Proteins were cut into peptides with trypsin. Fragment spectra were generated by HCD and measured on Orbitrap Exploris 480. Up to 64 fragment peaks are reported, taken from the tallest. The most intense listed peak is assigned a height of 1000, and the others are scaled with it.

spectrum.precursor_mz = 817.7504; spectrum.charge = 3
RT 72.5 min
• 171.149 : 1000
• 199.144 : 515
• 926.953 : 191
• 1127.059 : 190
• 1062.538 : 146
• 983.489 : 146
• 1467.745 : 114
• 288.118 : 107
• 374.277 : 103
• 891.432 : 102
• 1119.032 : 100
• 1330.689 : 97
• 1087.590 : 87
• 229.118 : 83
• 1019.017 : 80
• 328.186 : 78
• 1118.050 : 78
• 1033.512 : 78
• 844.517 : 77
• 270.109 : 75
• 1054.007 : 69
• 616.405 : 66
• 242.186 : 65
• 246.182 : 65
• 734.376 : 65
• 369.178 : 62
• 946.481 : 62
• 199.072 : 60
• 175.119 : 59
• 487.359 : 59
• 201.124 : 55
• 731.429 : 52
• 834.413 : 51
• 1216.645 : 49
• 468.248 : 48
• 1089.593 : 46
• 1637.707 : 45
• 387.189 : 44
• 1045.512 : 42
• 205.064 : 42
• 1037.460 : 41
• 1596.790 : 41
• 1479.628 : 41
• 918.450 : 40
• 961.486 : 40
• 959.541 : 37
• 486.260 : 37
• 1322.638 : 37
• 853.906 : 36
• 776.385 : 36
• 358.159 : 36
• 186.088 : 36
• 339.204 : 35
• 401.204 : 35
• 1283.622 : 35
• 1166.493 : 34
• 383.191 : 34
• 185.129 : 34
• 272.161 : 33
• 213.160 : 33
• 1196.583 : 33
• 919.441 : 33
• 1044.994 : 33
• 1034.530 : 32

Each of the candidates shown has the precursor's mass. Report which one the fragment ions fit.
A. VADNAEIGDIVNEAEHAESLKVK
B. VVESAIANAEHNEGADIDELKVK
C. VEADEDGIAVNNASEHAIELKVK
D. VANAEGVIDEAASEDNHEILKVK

(B)

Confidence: 99%
Annotated peaks:
246.182 y2
374.277 y3
487.359 y4
616.405 y5
731.429 y6
844.517 y7
959.541 y8
1087.590 y10
1216.645 y11
1330.689 y12
1467.745 y13
734.376 y13++
1596.790 y14
834.413 y15++
891.432 y16++
926.953 y17++
983.489 y18++
1019.017 y19++
1062.538 y20++
1127.059 y21++
199.144 b2
328.186 b3
486.260 b5
918.450 y17-NH3++
1054.007 y20-NH3++
1118.050 y21-H2O++
468.248 b5-H2O
171.149 a2
185.129 internal AI
186.088 internal AN
201.124 internal VE-CO
229.118 internal VE
242.186 internal LK
270.109 internal ESA-H2O
272.161 internal SAI
288.118 internal ESA
358.159 internal IDE
387.189 internal VESA
401.204 internal ESAI